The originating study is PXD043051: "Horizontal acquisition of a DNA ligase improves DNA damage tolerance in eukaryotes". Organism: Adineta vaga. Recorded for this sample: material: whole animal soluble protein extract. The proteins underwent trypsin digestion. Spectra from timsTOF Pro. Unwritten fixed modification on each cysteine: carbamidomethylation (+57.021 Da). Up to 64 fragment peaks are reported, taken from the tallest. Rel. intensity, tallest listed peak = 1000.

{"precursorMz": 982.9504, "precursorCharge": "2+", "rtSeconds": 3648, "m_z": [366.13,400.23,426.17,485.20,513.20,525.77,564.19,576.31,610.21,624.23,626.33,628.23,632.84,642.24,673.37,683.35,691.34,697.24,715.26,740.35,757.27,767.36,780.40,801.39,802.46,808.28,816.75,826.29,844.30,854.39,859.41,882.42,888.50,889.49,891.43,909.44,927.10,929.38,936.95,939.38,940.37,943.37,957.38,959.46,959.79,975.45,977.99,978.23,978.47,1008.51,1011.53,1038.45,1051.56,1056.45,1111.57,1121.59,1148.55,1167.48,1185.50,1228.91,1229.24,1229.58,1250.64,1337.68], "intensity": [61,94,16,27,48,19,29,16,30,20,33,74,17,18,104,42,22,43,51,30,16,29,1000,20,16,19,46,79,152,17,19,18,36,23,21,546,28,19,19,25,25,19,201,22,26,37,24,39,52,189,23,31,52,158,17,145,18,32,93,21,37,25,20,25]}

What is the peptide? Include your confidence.
SDYFDSELVEPGPEPQR
Posterior probability: 99%
Alternative assignments: none

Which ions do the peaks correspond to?
400.23 is y3, 626.33 is y5, 683.35 is y6, 780.40 is y7, 909.44 is y8, 1008.51 is y9, 1121.59 is y10, 1250.64 is y11, 1337.68 is y12, 366.13 is b3, 513.20 is b4, 628.23 is b5, 715.26 is b6, 844.30 is b7, 957.38 is b8, 1056.45 is b9, 1185.50 is b10, 891.43 is y8-H2O, 610.21 is b5-H2O, 697.24 is b6-H2O, 826.29 is b7-H2O, 939.38 is b8-H2O, 1038.45 is b9-H2O, 1167.48 is b10-H2O, 485.20 is a4, 929.38 is a8

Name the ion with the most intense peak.
The peak at m/z 780.40 is y7: the last 7 residues (PGPEPQR), charge 1+.

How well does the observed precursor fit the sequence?
The deviation from the calculated m/z of 982.9473 is +3.2 ppm.

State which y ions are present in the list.
y3, y5, y6, y7, y8, y9, y10, y11 and y12.